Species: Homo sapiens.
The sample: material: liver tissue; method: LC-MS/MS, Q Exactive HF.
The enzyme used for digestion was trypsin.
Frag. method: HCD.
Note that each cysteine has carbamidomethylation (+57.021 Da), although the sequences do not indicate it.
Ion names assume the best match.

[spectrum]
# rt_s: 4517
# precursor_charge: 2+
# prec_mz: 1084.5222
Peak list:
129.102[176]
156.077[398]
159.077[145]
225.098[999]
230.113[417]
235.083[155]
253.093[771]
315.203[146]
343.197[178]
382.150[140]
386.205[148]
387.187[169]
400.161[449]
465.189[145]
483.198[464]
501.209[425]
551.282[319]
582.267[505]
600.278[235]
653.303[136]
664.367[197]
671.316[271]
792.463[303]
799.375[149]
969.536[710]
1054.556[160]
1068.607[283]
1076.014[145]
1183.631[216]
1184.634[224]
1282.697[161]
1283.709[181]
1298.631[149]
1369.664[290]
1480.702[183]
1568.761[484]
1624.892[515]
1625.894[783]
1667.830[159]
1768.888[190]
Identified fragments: {"y4": 551.282, "y5 +L": 664.367, "y6 +K": 792.463, "y8 +FD": 1054.556, "y10 +ED": 1298.631, "y11 +A": 1369.664, "y13 +AQ": 1568.761, "y14 +V": 1667.830, "y15 +T": 1768.888, "b2 +N(deam)H": 253.093, "b3 +F": 400.161, "b4 +T": 501.209, "b5 +V": 600.278, "b6 +A": 671.316, "b7 +Q": 799.375, "y1-18": 129.102, "y3-18": 386.205, "y3-17": 387.187, "y12-17": 1480.702, "b2-18": 235.083, "b3-18": 382.150, "b4-18": 483.198, "b5-18": 582.267, "b6-18": 653.303, "a2": 225.098, "precursor-17^2": 1076.014}
Rank 1: N(deam)HFTVAQAEDFDKLFQEK (prob. 0.99)
Modifications: deamidation on N1 | Molecular formula: C98H142N24O32 | Calculated mass: 2167.0222 Da | Error: +3.5 ppm | Source protein: Sulfotransferase 2A1 (SULT2A1, Q06520) | Protein's organism: Homo sapiens | Observed mass: 2167.030 Da | Order not shown by the fragments: N1-H2, E9-D10, F11-D12, F15-K18